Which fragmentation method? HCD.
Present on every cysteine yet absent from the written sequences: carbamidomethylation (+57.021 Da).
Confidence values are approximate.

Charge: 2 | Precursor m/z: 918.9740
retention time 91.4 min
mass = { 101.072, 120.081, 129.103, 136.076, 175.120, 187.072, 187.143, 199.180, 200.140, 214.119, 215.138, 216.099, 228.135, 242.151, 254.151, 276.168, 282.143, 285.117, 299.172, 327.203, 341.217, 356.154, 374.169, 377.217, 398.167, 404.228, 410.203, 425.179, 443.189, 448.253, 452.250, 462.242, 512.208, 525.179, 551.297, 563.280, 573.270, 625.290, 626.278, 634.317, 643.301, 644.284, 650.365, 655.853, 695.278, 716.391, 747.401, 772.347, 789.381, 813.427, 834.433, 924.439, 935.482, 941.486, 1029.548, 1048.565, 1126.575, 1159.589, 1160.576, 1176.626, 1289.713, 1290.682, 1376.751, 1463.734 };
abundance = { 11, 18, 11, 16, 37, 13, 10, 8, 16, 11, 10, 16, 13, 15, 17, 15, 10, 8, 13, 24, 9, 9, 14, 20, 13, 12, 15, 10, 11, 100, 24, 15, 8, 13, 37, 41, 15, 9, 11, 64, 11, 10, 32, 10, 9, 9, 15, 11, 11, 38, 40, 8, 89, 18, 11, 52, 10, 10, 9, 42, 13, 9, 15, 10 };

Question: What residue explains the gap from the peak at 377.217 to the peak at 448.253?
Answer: The gap amounts to 71.036; the matching residue is alanine (A) at residue mass 71.037.

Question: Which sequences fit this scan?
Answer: ASNTSSLQITSIAN[Deamidated]ATTR
Est. probability: 0.99
Next best: none

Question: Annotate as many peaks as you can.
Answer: [(101.072, "immonium Q"), (175.120, "y1"), (187.072, "int. AN[Deamidated]"), (187.143, "int. IT-CO"), (215.138, "int. IT"), (216.099, "int. NT"), (242.151, "int. LQ"), (276.168, "y2"), (356.154, "b4-H2O"), (374.169, "b4"), (377.217, "y3"), (443.189, "b5-H2O"), (448.253, "y4"), (563.280, "y5"), (634.317, "y6"), (643.301, "b7-H2O"), (644.284, "b7-NH3"), (747.401, "y7"), (772.347, "b8-NH3"), (789.381, "b8"), (834.433, "y8"), (935.482, "y9"), (1048.565, "y10"), (1159.589, "y11-NH3"), (1176.626, "y11"), (1289.713, "y12"), (1376.751, "y13")]

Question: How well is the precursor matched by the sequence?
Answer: Theory gives m/z 918.9685; the error is then +6.0 ppm.

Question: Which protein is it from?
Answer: Hydroxyacyl-coenzyme A dehydrogenase, mitochondrial (HADH, Q16836), residues 145 to 162.

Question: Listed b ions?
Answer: b4 and b8.

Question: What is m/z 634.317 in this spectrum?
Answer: m/z 634.317 is labelled y6, which refers to the last 6 residues (ANATTR), charge 1+.